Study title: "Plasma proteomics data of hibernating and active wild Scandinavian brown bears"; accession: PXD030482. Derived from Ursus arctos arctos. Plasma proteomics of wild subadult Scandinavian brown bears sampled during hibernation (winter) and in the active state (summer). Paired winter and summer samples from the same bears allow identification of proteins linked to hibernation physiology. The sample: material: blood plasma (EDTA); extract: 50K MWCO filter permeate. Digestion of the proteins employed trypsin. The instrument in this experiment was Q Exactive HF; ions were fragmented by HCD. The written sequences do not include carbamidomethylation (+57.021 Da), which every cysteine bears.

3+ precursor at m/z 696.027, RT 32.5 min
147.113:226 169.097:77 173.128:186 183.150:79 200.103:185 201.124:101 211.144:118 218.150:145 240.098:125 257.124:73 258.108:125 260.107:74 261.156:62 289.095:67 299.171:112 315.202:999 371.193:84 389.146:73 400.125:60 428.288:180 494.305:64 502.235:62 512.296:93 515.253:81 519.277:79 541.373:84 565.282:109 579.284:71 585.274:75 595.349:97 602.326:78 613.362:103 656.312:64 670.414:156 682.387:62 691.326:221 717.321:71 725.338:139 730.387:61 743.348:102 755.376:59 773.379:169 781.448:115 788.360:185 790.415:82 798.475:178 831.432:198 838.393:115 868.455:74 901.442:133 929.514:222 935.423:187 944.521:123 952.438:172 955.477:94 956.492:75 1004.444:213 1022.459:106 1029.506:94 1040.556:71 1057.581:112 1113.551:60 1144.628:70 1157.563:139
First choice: LPLSTTCQQQMQELLPAK
Assignment confidence: high
Modifications: only the fixed ones
Formula: C89H152N24O29S2
Share of listed intensity explained: 51%
Observed mass: 2085.059 Da
What each peak is:
147.113 226 y1
169.097 77 int(PA)
173.128 186 ?
183.150 79 a2
200.103 185 ?
201.124 101 y2-17
211.144 118 b2
218.150 145 y2
240.098 125 int(QE-18)
257.124 73 int(QQ)
258.108 125 int(QE)
260.107 74 int(QM)
261.156 62 ?
289.095 67 int(CQ)
299.171 112 ?
315.202 999 y3
371.193 84 int(QEL)
389.146 73 ?
400.125 60 ?
428.288 180 y4
494.305 64 ?
502.235 62 int(MQEL)
512.296 93 ?
515.253 81 ?
519.277 79 ?
541.373 84 y5
565.282 109 ?
579.284 71 ?
585.274 75 ?
595.349 97 b6-18
602.326 78 ?
613.362 103 b6
656.312 64 ?
670.414 156 y6
682.387 62 ?
691.326 221 ?
717.321 71 ?
725.338 139 ?
730.387 61 ?
743.348 102 ?
755.376 59 b7-18
773.379 169 ?
781.448 115 y7-17
788.360 185 ?
790.415 82 ?
798.475 178 y7
831.432 198 ?
838.393 115 ?
868.455 74 ?
901.442 133 b8
929.514 222 y8
935.423 187 ?
944.521 123 ?
952.438 172 ?
955.477 94 ?
956.492 75 ?
1004.444 213 ?
1022.459 106 ?
1029.506 94 b9
1040.556 71 y9-17
1057.581 112 y9
1113.551 60 ?
1144.628 70 ?
1157.563 139 b10
Likely co-fragmented peptide: SLYHSEAFSINFGDTEAAK, charge 3, m/z 696.33; its peaks: 519.277 = y5, 691.326 = y7, 717.321 = b6, 788.360 = b7, 838.393 = y8, 935.423 = b8, 952.438 = y9, 1022.459 = b9